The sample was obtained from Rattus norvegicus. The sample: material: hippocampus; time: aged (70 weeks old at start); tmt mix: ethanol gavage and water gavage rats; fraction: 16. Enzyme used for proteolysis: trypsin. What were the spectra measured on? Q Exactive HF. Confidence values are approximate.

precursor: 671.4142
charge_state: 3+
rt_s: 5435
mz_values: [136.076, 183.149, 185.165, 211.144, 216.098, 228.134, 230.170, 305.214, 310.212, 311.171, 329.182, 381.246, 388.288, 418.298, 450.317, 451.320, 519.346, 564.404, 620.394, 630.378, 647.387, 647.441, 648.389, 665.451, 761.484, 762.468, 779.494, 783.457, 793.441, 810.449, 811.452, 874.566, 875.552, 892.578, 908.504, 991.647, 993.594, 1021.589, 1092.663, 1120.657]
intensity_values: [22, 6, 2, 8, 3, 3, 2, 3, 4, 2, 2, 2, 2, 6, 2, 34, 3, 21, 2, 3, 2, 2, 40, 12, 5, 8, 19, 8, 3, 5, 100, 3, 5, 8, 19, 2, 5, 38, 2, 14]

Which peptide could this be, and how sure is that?
1. (tmtpro)-LTEYPLVINTLK(tmtpro) | 0.99

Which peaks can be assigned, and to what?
{"811.452": "b4", "648.389": "b3", "1021.589": "b6", "451.320": "y1", "136.076": "Imm-Y", "564.404": "y2", "908.504": "b5", "779.494": "y4", "1120.657": "b7", "665.451": "y3", "762.468": "y4-NH3", "892.578": "y5", "783.457": "a4", "211.144": "internal PL", "183.149": "internal PL-CO", "418.298": "b1", "875.552": "y5-NH3", "993.594": "a6", "761.484": "y4-H2O", "310.212": "internal PLV", "519.346": "b2", "630.378": "b3-H2O", "216.098": "internal NT", "305.214": "intact tag", "793.441": "b4-H2O", "228.134": "internal IN", "874.566": "y5-H2O", "311.171": "internal INT-H2O", "381.246": "y4-H2O++", "1092.663": "a7", "329.182": "internal INT", "991.647": "y6", "620.394": "a3", "647.441": "y3-H2O"}

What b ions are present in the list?
b1, b2, b3, b4, b5, b6 and b7.